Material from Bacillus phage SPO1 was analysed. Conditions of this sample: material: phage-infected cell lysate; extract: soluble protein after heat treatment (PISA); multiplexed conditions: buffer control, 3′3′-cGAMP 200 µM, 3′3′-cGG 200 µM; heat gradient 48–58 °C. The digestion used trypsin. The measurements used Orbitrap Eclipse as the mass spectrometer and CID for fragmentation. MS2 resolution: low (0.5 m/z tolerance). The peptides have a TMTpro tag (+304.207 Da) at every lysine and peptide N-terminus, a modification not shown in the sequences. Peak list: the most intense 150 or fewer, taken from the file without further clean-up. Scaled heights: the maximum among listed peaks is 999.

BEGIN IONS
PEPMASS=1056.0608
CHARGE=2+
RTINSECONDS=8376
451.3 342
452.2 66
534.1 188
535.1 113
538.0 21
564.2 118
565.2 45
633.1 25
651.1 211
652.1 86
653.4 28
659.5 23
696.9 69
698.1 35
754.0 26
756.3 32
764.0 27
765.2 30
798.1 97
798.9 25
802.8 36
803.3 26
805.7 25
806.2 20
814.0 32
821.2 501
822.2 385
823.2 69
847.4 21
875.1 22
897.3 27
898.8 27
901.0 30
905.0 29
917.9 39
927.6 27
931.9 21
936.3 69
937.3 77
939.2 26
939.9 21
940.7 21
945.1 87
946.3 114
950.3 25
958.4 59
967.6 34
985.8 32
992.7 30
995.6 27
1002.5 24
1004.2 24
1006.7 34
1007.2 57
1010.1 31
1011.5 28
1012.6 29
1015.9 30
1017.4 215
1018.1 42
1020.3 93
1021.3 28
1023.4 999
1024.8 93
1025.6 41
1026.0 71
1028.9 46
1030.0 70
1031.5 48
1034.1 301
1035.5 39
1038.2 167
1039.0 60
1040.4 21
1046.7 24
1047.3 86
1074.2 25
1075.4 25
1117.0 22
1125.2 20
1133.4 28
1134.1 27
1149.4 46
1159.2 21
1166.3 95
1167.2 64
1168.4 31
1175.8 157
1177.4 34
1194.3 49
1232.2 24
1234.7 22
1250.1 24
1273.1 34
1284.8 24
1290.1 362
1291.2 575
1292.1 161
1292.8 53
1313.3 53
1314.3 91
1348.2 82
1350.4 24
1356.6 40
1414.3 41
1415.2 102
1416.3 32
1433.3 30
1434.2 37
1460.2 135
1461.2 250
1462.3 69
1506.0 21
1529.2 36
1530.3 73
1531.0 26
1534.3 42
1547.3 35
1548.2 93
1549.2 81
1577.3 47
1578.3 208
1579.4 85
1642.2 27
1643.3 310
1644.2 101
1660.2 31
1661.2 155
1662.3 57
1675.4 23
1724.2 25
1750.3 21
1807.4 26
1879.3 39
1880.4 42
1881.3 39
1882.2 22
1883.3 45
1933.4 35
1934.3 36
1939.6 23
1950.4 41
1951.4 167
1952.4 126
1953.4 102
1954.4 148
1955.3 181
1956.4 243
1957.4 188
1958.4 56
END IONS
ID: GGDYTFTEDGLSIK (99%)
PTMs: only the fixed ones | Error: -0.4 ppm | Matched intensity: 16% | Backbone bonds with an ion: 8 of 13 | Source protein: Gp18.2 (18.2, B6V2T1) | Position in protein: 131-144 | Protein's organism: Bacillus phage | Neutral mass: 2110.107 Da | Cleavage: one end was not made by the enzyme | Order not shown by the fragments: G1-D3, Y4-T5, T7-E8, G10-L11
Assignments: 451.3 = y1, 452.2 = y1 13C, 534.1 = b3, 564.2 = y2, 565.2 = y2 13C, 651.1 = y3, 652.1 = y3 13C, 798.1 = b5, 803.3 = y5-H2O, 821.2 = y5, 936.3 = y6, 945.1 = b6, 1166.3 = y8, 1167.2 = y8 13C